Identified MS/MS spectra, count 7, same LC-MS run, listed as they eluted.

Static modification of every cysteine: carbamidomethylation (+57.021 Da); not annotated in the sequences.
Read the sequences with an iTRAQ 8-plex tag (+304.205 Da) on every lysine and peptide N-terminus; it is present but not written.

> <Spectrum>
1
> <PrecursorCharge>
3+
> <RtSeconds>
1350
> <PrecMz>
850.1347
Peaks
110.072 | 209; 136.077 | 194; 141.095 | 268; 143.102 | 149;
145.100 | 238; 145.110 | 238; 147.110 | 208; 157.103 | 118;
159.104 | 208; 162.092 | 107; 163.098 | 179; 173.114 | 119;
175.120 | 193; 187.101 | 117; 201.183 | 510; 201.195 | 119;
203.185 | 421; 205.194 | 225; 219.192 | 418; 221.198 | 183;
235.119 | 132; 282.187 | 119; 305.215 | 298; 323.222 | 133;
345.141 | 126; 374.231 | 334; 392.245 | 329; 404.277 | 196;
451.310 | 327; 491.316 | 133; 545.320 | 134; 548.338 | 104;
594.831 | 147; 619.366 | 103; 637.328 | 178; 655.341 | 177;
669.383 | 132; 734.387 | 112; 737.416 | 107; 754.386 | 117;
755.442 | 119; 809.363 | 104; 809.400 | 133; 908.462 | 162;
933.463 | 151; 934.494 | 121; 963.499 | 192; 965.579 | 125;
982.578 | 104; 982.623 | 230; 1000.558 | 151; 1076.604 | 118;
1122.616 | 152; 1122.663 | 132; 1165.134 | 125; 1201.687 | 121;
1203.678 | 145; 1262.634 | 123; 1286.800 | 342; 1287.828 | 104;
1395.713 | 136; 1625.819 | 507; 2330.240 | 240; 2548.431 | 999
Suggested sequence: SVGADTQIADGERLPLAVK [confident, 99%]
PTMs: only the fixed ones
Neutral mass: 2547.382 Da
Order taken from the database: T6-Q7, A9-D10, G11-V18
Peak labels:
precursor: 2548.431
y9: 1286.800
b1: 392.245
y1: 451.310
whole tag: 305.215
b7: 963.499
b2: 491.316
y15²⁺: 965.579
b10: 1262.634
b8: 1076.604
b5: 734.387
b3: 548.338
b4: 619.366

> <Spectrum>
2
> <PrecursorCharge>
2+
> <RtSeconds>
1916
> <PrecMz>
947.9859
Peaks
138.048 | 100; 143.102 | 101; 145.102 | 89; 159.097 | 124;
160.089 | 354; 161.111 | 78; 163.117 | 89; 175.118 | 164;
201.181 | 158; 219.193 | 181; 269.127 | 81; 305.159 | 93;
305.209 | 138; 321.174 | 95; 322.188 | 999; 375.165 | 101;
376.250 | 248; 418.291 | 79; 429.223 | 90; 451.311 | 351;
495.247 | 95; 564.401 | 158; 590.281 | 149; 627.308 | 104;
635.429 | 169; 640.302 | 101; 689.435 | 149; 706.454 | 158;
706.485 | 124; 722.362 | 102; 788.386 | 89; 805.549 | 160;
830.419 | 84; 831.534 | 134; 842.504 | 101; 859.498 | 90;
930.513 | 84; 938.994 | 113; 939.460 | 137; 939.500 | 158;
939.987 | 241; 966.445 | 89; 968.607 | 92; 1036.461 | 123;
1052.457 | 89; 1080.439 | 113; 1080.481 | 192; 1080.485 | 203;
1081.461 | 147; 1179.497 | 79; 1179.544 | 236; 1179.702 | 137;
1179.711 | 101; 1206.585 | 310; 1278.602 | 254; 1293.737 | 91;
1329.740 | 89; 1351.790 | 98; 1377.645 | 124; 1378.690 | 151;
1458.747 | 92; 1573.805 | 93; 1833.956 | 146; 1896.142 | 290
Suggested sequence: LRDGLPLMEEDFR [confident, 99%]
PTMs: only the fixed ones
Neutral mass: 1893.957 Da
Order taken from the database: R2-D3, G4-L5, L7-E9
Peak labels:
y2: 322.188
y10: 1206.585
precursor-NH3²⁺+i: 939.987
y1: 175.118
precursor-NH3²⁺: 939.500
b3: 689.435
whole tag: 305.209
y7: 939.460
a5: 831.534
y8: 1036.461
precursor-H2O²⁺: 938.994
b5-NH3: 842.504
y2-NH3: 305.159
b11: 1573.805
b10: 1458.747
b5: 859.498
b9: 1329.740
b1: 418.291

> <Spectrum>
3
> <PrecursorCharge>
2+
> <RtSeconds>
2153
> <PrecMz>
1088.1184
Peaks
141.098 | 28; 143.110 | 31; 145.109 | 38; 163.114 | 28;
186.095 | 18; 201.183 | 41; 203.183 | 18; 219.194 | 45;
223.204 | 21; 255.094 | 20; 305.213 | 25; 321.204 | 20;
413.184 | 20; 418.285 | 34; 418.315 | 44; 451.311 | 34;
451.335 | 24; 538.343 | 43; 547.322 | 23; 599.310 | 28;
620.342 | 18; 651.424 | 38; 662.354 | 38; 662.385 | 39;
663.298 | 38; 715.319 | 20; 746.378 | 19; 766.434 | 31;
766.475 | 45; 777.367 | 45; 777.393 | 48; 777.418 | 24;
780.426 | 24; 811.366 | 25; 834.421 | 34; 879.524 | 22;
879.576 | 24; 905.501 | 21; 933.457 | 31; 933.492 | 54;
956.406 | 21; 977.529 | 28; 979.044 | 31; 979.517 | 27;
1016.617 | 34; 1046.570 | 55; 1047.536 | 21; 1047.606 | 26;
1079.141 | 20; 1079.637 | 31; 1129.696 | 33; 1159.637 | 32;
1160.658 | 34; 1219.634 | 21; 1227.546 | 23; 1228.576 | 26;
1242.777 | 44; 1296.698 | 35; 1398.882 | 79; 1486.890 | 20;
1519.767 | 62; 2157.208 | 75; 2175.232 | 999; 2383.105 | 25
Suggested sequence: LEDDGVLLHIDLSK [confident, 99%]
PTMs: only the fixed ones
Neutral mass: 2174.222 Da
Order taken from the database: none
Peak labels:
precursor: 2175.232
y10: 1398.882
b7: 1046.570
b6: 933.492
b4: 777.393
y4: 766.475
y8: 1242.777
y2: 538.343
b3: 662.354
y3: 651.424
b9: 1296.698
y6: 1016.617
y1: 451.311
b5: 834.421
b8+i: 1160.658
b1: 418.285
y7: 1129.696
b8: 1159.637
precursor-NH3²⁺: 1079.637
whole tag: 305.213
b2: 547.322
y5: 879.524
precursor-H2O²⁺: 1079.141

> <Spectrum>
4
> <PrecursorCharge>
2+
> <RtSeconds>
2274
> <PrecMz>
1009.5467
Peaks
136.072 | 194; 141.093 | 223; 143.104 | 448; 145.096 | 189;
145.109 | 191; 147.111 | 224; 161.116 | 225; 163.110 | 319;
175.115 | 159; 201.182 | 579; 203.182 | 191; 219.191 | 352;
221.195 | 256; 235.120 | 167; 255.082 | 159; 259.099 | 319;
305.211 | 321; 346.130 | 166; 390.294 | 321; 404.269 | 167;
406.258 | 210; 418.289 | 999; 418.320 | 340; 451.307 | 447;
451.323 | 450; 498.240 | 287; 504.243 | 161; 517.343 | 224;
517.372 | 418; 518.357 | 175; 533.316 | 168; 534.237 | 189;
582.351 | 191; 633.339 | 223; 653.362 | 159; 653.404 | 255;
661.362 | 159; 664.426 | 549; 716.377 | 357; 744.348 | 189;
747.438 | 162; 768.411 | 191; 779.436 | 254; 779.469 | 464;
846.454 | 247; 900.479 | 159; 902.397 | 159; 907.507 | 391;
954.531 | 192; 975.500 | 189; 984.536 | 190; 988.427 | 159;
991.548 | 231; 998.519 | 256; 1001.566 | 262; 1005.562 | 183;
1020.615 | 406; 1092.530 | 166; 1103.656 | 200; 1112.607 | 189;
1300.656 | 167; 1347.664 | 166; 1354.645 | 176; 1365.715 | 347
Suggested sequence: IVFDQLTEDAMK [confident, 99%]
PTMs: only the fixed ones
Protein match: OCRE domain-containing protein (Ahy_B10g101263, A0A444WZ41)
Neutral mass: 2017.079 Da
Order taken from the database: T7-E8
Peak labels:
b1: 418.289
b3: 664.426
b4: 779.469
y1: 451.323
b2: 517.372
b6: 1020.615
b5: 907.507
b9: 1365.715
a1: 390.294
whole tag: 305.211
y6: 998.519
y3: 653.404
b7-H2O: 1103.656
y2: 582.351
y4: 768.411
y9: 1354.645
b9-H2O: 1347.664
FDQL internal: 504.243

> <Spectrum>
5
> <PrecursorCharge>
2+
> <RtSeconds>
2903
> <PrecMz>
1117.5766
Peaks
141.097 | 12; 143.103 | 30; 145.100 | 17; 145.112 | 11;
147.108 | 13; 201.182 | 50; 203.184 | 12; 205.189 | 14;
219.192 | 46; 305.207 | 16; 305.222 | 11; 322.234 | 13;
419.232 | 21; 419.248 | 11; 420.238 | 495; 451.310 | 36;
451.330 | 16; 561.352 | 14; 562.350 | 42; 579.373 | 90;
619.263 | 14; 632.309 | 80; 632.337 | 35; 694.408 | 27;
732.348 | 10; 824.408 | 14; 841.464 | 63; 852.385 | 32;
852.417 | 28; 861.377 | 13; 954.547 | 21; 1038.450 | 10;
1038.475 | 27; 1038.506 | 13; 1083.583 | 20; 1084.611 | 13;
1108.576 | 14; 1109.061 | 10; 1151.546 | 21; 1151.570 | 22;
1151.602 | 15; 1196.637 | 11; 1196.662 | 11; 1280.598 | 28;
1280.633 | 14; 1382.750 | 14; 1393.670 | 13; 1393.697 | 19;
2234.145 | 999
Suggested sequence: DPDGYWIEIFDQK [confident, 99%]
PTMs: only the fixed ones
Neutral mass: 2233.139 Da
Order taken from the database: P2-D3, G4-Y5
Peak labels:
precursor: 2234.145
b1: 420.238
y2: 579.373
b3: 632.309
y4: 841.464
y2-NH3: 562.350
y1: 451.310
b5: 852.417
b8: 1280.598
y3: 694.408
b6: 1038.475
b7: 1151.570
y5: 954.547
y6: 1083.583
b9: 1393.697
whole tag: 305.207
precursor-H2O²⁺: 1108.576
y8: 1382.750
y2-H2O: 561.352
y4-NH3: 824.408
y7: 1196.662
precursor-NH3²⁺: 1109.061

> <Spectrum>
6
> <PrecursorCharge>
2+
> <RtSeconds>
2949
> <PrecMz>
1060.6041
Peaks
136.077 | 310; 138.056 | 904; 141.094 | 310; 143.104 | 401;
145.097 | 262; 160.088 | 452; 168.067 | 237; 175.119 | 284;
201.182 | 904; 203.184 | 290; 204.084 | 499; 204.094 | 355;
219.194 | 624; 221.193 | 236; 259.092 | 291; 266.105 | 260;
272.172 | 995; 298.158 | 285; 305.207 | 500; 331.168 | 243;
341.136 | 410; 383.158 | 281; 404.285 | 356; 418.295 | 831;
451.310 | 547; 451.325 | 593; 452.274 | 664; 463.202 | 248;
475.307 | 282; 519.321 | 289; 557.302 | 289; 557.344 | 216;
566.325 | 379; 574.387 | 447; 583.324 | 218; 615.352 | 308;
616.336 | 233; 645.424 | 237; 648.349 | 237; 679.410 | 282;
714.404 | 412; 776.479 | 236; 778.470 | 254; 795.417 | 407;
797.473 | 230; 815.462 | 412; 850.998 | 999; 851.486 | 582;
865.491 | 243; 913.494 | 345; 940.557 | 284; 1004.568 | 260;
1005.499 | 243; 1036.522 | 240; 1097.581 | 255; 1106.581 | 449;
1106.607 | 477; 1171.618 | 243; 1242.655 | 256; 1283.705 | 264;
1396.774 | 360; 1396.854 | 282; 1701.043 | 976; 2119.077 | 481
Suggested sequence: FYVTLQDAITNVK [probable, 90%]
PTMs: only the fixed ones
Neutral mass: 2119.194 Da
Order taken from the database: L5-D7, I9-V12
Peak labels:
b1: 452.274
y1: 451.325
whole tag: 305.207
b3: 714.404
b4: 815.462
immonium Y: 136.077
b2: 615.352
y6²⁺: 475.307
b8: 1242.655
b7: 1171.618
b4-H2O: 797.473

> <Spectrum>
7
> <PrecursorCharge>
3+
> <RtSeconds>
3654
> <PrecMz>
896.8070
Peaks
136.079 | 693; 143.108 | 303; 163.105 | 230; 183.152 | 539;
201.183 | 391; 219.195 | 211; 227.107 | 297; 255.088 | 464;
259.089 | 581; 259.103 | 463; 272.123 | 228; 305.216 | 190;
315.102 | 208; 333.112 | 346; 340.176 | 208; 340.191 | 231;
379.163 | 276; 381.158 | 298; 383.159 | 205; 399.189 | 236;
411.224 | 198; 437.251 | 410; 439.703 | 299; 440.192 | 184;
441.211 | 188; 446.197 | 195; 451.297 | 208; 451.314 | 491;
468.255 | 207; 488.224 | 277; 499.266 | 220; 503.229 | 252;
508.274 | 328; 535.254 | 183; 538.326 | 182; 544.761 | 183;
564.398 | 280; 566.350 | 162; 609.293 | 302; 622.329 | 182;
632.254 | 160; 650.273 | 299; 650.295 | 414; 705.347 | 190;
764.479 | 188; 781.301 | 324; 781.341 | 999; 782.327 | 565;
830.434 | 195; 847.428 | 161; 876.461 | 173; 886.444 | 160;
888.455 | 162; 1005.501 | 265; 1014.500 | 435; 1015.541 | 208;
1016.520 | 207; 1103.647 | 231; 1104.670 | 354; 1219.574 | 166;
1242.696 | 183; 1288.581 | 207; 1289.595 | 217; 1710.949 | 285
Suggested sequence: DDDMPPIEAILAPLEAELK [probable, 90%]
PTMs: only the fixed ones
Neutral mass: 2687.399 Da
Order taken from the database: D1-D2, P5-A9, I10-A12, P13-E15, A16-E17
Peak labels:
b4: 781.341
y1: 451.314
b3: 650.295
y2: 564.398
y7: 1103.647
b9+i: 1289.595
b9: 1288.581
y4: 764.479
b2: 535.254
y5-NH3: 876.461
b3-H2O: 632.254

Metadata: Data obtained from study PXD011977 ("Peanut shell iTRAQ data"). Sample: Arachis hypogaea. Recorded for this sample: run type: fraction series; material: shell; extract: high-pH reversed-phase peptide fraction; itraq channels: mixed treatment conditions. Proteolysis: trypsin. Tandem mass spectra were obtained on TripleTOF 5600.